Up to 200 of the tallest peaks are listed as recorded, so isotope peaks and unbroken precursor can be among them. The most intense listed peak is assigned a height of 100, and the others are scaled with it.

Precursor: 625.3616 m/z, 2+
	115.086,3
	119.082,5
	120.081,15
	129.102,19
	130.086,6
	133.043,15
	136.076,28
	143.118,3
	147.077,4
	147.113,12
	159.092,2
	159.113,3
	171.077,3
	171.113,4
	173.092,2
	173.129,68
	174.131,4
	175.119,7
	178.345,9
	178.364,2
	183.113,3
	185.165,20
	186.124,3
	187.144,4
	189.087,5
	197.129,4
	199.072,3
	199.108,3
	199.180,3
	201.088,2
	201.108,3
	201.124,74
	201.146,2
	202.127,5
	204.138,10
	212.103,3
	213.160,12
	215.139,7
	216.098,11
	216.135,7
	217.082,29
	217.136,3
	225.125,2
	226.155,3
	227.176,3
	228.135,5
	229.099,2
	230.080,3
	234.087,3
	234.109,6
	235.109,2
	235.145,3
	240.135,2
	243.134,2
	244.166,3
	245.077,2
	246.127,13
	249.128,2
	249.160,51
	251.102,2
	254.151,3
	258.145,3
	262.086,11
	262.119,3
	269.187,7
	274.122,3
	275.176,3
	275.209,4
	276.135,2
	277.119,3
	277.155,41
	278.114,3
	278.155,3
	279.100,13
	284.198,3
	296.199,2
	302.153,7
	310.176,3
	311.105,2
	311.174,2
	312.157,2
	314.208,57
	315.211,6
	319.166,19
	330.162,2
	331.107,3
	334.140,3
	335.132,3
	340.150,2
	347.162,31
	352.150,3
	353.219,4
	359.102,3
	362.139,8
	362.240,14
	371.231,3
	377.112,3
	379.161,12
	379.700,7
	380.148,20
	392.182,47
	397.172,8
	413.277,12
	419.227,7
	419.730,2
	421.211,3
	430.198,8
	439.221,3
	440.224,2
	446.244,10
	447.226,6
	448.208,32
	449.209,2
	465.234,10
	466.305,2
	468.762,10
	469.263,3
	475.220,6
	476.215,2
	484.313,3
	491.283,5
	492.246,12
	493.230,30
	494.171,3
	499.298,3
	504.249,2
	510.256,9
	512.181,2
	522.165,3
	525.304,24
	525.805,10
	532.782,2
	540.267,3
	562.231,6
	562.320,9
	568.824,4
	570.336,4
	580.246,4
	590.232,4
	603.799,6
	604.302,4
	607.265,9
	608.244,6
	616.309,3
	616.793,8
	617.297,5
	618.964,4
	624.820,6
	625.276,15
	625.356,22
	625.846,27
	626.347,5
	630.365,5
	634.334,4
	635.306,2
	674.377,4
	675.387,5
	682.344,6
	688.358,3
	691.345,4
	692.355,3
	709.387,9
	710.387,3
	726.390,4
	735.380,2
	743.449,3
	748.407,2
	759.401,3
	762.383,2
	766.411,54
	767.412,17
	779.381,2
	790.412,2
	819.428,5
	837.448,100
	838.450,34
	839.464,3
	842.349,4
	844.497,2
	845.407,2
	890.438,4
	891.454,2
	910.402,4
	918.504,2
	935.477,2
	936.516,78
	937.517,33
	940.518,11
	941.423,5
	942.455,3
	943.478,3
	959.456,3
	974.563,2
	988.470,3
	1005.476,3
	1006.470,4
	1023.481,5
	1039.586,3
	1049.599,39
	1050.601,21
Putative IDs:
1) SIIVAGFAESKK - 0.99
Precursor error: +0.7 ppm
Explained intensity: 48%
Bonds covered: 10 of 11
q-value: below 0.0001
Protein: Peptidyl-prolyl cis-trans isomerase CYP38, chloroplastic (CYP38, Q9SSA5)
Location: 159-170
Taxon: Arabidopsis thaliana
Neutral mass: 1248.709 Da
Residues the ladder does not order: S1-I2
What each peak is:
* 147.113 = y1
* 275.209 = y2
* 362.240 = y3
* 491.283 = y4
* 562.320 = y5
* 709.387 = y6
* 766.411 = y7
* 837.448 = y8
* 419.227 = y8^2+
* 936.516 = y9
* 468.762 = y9^2+
* 1049.599 = y10
* 525.304 = y10^2+
* 201.124 = b2
* 314.208 = b3
* 413.277 = b4
* 484.313 = b5
* 129.102 = y1-18
* 130.086 = y1-17
* 748.407 = y7-18
* 918.504 = y9-18
* 183.113 = b2-18
* 296.199 = b3-18
* 466.305 = b5-18
* 173.129 = a2
* 143.118 = internal VA-28
* 171.113 = internal VA
* 173.092 = internal AE-28
* 185.165 = internal IV-28
* 189.087 = internal ES-28
* 199.072 = internal ES-18
* 199.180 = internal II-28
* 201.088 = internal AE
* 213.160 = internal IV
* 216.135 = internal SK
* 217.082 = internal ES
* 227.176 = internal II
* 228.135 = internal VAG
* 276.135 = internal AGF
* 284.198 = internal IVA
* 120.081 = imm. F
* 174.131 = a2 iso1
* 202.127 = b2 iso1
* 315.211 = b3 iso1
* 419.730 = y8^2+ iso1
* 469.263 = y9^2+ iso1
* 525.805 = y10^2+ iso1
* 710.387 = y6 iso1
* 767.412 = y7 iso1
* 838.450 = y8 iso1
* 937.517 = y9 iso1
* 1050.601 = y10 iso1

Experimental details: Species: Arabidopsis thaliana. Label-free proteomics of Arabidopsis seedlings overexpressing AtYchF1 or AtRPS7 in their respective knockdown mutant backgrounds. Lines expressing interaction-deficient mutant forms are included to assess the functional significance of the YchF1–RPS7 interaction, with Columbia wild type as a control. Conditions of this sample: material: whole seedlings; time: 11 days old. Proteins were proteolysed with trypsin. Note that the data were acquired on Orbitrap Fusion Lumos with HCD fragmentation.